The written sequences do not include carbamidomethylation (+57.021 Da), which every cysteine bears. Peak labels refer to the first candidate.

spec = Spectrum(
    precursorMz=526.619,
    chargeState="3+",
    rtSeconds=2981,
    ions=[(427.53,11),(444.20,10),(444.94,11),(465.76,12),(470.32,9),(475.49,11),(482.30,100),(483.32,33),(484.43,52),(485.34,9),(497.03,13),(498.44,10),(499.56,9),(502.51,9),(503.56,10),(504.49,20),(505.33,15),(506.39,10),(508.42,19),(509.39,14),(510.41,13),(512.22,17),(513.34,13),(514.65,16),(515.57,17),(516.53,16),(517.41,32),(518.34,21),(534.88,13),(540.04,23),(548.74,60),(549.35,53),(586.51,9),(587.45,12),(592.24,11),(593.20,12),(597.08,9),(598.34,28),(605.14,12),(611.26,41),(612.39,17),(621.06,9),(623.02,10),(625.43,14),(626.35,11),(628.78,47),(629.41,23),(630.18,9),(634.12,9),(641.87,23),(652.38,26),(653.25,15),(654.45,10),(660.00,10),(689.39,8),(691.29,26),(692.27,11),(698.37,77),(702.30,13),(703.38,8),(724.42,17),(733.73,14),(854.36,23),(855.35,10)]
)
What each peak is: {"444.20": "y7++", "482.30": "y4", "483.32": "y4 isotope", "484.43": "b8++", "548.74": "b9++", "592.24": "b5", "611.26": "y5", "612.39": "y5 isotope", "691.29": "b6", "692.27": "b6 isotope", "702.30": "b12++ or y12-H2O++", "724.42": "y6", "854.36": "b7", "855.35": "b7 isotope"}
First choice: RSNSFVYLEPLPR (confidence 0.99)
Mods: none | Elemental formula: C72H112N20O20 | Calculated monoisotopic mass: 1576.8362 Da | Share of listed intensity explained: 34% | Source protein: Alpha-2-macroglobulin (A2M, Q7SIH1) | Position in protein: 454-466 | Cleavage: one end was not made by the enzyme | Stretches of unproven order: R1-F5, P10-R13

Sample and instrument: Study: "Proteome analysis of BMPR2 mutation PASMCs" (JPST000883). organism=Mus musculus. Recorded for this sample: material: pulmonary artery smooth muscle cells; treatment: hypoxia. Peptides were produced with trypsin as the protease. Mass spectrometer: Orbitrap Fusion ETD. MS2 resolution: low (0.5 m/z tolerance).